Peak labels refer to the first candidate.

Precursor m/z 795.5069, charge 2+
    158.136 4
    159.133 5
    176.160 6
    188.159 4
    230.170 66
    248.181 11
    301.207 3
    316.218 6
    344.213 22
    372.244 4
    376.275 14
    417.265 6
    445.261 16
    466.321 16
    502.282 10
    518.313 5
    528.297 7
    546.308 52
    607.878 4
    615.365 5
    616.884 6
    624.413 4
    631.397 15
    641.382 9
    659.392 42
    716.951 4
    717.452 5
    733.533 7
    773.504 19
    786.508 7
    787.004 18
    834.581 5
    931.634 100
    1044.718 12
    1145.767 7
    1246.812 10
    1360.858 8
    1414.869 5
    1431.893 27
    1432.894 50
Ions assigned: 376.275 -> y1 +K(tmt); 733.533 -> y2 +K(tmt); 834.581 -> y3 +T; 931.634 -> y4 +P; 466.321 -> y4(2+); 1044.718 -> y5 +I; 1145.767 -> y6 +T; 1246.812 -> y7 +T; 344.213 -> b1 +(tmt)-N; 445.261 -> b2 +T; 546.308 -> b3 +T; 659.392 -> b4 +I; 607.878 -> b7(2+) +PTK(tmt); 528.297 -> b3-18; 641.382 -> b4-18; 316.218 -> a1; 417.265 -> a2; 518.313 -> a3; 631.397 -> a4; 786.508 -> parent-18(2+); 787.004 -> parent-17(2+); 230.170 -> cleaved tag
Top hit: (tmt)-NTTIPTK(tmt)K(tmt)
ID confidence: 99%
PTMs: a TMT 6/10/11-plex tag on the N-terminus, a TMT 6/10/11-plex tag on K7 and a TMT 6/10/11-plex tag on K8; Elemental formula: C63[13C]12H131N14[15N]3O19; Calculated monoisotopic mass: 1589.0121 Da; Explained intensity: 71%; Bonds covered: 7 of 7; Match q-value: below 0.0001; Observed mass: 1588.999 Da

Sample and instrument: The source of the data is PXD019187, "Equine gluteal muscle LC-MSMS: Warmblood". The biological material was derived from Equus caballus. Conditions of this sample: strain: Warmblood; material: gluteus medius muscle; mixed groups: myofibrillar myopathy and control horses in one TMT10 set; extract: RIPA buffer protein extract, tryptic peptides. The peptides come from proteins digested with trypsin. Instrument of acquisition: Q Exactive HF.